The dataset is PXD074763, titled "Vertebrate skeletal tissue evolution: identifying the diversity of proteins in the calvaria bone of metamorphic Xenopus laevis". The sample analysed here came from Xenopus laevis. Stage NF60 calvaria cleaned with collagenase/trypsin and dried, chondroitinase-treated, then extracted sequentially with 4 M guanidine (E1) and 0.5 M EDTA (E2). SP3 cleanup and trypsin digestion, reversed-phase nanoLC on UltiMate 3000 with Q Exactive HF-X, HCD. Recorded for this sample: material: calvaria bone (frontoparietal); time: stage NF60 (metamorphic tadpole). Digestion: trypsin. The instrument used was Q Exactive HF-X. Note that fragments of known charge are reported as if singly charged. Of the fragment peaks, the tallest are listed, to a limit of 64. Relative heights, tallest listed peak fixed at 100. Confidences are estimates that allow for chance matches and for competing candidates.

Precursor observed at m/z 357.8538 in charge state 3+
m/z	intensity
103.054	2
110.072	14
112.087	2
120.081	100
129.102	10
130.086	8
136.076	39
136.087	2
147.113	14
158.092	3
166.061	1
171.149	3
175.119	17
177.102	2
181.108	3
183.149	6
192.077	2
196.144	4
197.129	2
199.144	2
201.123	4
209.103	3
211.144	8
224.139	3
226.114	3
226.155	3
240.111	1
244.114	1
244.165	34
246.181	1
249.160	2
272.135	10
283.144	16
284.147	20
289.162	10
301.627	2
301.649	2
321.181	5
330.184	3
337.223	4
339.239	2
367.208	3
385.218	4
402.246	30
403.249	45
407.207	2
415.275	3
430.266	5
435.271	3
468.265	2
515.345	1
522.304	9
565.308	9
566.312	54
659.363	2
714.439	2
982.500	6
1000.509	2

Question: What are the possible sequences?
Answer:
#1 AHGFHSLFR (98%)

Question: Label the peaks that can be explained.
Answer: y1 at 175.119; y3 at 435.271; y4 at 522.304; y5 at 659.363; y5++ at 330.184; y8 at 1000.509; b2 at 209.103; y1-NH3 at 158.092; y5-H2O++ at 321.181; y8-H2O at 982.500; a2 at 181.108; Imm-H at 110.072; Imm-R-NH3 at 112.087; Imm-F at 120.081